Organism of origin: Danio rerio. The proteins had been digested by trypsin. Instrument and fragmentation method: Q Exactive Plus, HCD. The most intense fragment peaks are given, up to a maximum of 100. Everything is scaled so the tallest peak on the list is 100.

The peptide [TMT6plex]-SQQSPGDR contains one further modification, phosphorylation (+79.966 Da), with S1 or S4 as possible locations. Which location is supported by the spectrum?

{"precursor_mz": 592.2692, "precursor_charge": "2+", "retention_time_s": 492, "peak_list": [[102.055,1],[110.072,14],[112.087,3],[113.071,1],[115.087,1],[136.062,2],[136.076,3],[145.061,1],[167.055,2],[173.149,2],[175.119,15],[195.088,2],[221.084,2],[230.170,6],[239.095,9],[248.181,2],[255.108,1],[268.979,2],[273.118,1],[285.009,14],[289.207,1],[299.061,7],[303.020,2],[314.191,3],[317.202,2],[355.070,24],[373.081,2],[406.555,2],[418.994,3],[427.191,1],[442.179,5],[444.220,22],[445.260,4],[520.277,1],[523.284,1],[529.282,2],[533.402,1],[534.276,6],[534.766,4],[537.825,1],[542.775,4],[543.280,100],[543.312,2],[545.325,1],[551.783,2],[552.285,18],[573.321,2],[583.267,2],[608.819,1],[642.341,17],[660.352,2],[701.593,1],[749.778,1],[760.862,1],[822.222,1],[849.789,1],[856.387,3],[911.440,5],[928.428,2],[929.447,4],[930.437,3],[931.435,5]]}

Site assignment: S4 ([TMT6plex]-SQQS[Phospho]PGDR). What is seen for b1 at 317.202, b2 at 445.260 and b3 at 573.321 fits S4 and does not fit S1.

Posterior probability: 99%
Interpreted peaks: 112.087 -> imm. R-NH3, 175.119 -> y1, 230.170 -> whole tag, 273.118 -> y2-NH3, 289.207 -> a1, 317.202 -> b1, 427.191 -> y4-NH3, 444.220 -> y4, 445.260 -> b2, 543.280 -> prec-H3PO4++, 545.325 -> a3, 573.321 -> b3, 583.267 -> prec-H2O++, 642.341 -> b4-H3PO4, 911.440 -> b7-H3PO4